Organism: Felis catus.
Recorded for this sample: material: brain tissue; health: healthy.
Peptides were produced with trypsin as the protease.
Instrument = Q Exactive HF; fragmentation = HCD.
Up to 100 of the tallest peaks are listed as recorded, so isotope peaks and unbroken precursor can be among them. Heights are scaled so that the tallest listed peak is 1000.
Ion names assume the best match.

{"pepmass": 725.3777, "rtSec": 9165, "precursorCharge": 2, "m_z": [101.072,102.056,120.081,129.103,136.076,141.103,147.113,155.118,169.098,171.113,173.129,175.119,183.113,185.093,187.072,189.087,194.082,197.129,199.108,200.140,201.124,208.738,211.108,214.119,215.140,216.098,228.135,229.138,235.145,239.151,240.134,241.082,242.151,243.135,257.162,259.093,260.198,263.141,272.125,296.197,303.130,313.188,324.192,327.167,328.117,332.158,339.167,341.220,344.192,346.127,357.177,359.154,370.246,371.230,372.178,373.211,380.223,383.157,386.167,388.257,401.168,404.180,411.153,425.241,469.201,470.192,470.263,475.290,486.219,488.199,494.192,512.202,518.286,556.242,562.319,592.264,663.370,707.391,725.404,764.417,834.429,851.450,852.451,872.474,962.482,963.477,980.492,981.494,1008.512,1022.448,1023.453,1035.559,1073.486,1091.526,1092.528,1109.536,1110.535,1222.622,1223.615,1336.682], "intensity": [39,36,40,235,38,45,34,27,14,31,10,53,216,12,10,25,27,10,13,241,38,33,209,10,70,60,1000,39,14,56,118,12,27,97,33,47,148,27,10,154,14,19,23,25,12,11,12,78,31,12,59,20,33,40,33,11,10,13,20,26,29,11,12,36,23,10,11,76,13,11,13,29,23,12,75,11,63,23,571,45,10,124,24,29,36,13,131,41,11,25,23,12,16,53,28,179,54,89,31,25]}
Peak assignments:
101.072 → immonium Q
102.056 → immonium E
189.087 → ST internal
200.140 → a(2)
211.108 → b(2)-NH3
215.140 → IE-CO internal
216.098 → SQ internal
228.135 → b(2)
229.138 → b(2) iso1
241.082 → EE-H2O internal
243.135 → IE internal
257.162 → QK internal
259.093 → EE internal
260.198 → y(2)
303.130 → SSQ internal
324.192 → b(3)-NH3
328.117 → EES-H2O internal
339.167 → NIE-H2O internal
341.220 → b(3)
344.192 → SQK internal
346.127 → EES internal
357.177 → NIE internal
370.246 → y(3)-H2O
371.230 → y(3)-NH3
372.178 → IEE internal
388.257 → y(3)
404.180 → TSSQ internal
470.263 → b(4)
475.290 → y(4)
486.219 → NIEE internal
562.319 → y(5)
663.370 → y(6)
764.417 → y(7)
834.429 → y(8)-NH3
851.450 → y(8)
852.451 → y(8) iso1
962.482 → y(9)-H2O
963.477 → y(9)-H2O iso1
980.492 → y(9)
981.494 → y(9) iso1
1091.526 → y(10)-H2O
1092.528 → y(10)-H2O iso1
1109.536 → y(10)
1110.535 → y(10) iso1
1222.622 → y(11)
Candidates:
1. LNIEESTTSSQKI 99%
Elemental formula: C60H104N16O25 | Theoretical neutral mass: 1448.7359 Da | Error: +3.4 ppm | Explained intensity: 59% | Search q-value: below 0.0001 | Species: Felis catus | Neutral mass: 1448.741 Da | Residues the ladder does not order: L1-N2, K12-I13